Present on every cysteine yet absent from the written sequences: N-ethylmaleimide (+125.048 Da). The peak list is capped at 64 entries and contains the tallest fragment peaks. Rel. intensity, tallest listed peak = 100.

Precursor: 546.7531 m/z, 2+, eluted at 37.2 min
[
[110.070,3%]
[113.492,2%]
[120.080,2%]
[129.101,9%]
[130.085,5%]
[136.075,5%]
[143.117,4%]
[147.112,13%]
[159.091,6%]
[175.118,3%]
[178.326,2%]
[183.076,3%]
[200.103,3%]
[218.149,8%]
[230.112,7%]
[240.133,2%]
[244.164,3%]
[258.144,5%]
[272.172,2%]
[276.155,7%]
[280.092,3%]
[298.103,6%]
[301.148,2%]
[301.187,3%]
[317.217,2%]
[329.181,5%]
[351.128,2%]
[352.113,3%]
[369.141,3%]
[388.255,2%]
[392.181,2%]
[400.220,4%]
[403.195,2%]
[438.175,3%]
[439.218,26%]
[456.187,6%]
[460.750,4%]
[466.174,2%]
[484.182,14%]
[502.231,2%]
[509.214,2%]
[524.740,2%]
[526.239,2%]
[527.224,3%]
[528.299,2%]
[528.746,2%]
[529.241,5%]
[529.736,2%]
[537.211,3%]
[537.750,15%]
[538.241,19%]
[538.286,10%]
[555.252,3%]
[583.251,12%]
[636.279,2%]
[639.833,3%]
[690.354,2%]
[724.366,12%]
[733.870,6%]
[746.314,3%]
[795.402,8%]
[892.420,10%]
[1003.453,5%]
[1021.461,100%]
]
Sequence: AQ(-17.03)DAWVYEK
Match confidence: more likely than not, 70%
Other contenders: something else (less likely, 30%)
Assignments:
mz,ion
129.101,y1-H2O
130.085,y1-NH3
136.075,imm(Y)
147.112,y1
159.091,imm(W)
183.076,b2
258.144,y2-H2O
276.155,y2
280.092,b3-H2O
298.103,b3
351.128,b4-H2O
352.113,b4-NH3
369.141,b4
392.181,int. VYE
439.218,y3
484.182,int. Q(-17.03)DAW
502.231,y8-H2O++
537.211,b5-H2O
537.750,precursor-H2O++
538.241,precursor-NH3++
538.286,y4
636.279,b6-H2O
724.366,y5
795.402,y6
892.420,y7-H2O
1003.453,y8-H2O
1021.461,y8

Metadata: Species in the dataset: Yarrowia lipolytica and Rhodotorula toruloides. Experimental condition: strain: IFO0880; material: cells; method: label-free data-dependent acquisition, Orbitrap Fusion Lumos. The proteins underwent trypsin digestion. Acquired with HCD fragmentation.